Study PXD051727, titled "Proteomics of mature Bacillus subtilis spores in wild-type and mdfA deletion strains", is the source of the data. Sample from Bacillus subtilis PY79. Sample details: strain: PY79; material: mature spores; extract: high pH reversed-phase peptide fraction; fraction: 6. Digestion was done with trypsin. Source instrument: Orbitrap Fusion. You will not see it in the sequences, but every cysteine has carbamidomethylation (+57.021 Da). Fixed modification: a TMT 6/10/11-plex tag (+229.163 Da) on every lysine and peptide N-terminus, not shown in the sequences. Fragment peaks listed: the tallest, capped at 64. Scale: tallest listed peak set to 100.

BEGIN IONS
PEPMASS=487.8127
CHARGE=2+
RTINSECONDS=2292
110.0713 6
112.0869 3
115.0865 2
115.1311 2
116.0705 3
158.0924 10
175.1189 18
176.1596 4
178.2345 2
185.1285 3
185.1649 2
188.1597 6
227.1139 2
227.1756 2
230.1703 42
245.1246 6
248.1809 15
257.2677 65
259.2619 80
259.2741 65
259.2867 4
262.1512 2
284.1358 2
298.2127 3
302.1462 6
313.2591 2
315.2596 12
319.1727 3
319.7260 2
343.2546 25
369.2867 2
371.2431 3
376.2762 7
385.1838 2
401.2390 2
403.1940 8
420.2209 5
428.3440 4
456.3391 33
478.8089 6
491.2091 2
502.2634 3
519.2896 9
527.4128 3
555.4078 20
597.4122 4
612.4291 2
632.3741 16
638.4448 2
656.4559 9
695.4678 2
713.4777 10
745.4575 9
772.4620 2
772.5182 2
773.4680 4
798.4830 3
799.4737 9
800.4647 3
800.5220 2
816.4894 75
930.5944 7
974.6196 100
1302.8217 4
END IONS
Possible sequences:
* LIVTGSR (0.99)
Calculated monoisotopic mass: 973.6123 Da
Precursor mass error: -1.5 ppm
Share of listed intensity explained: 46%
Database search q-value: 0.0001
From protein: Putative Na(+)/H(+) antiporter YjbQ (cpaA, O31615)
Protein positions: 596-602
Measured neutral mass: 973.611 Da
Identified fragments: 112.0869 R-17 immonium; 158.0924 y1-17; 175.1189 y1; 230.1703 whole tag; 245.1246 y2-17; 262.1512 y2; 302.1462 y3-17; 315.2596 a1; 319.1727 y3; 343.2546 b1; 403.1940 y4-17; 420.2209 y4; 428.3440 a2; 456.3391 b2; 478.8089 p-18(2+); 502.2634 y5-17; 519.2896 y5; 527.4128 a3; 555.4078 b3; 632.3741 y6; 638.4448 b4-18; 656.4559 b4; 695.4678 b5-18; 713.4777 b5; 974.6196 p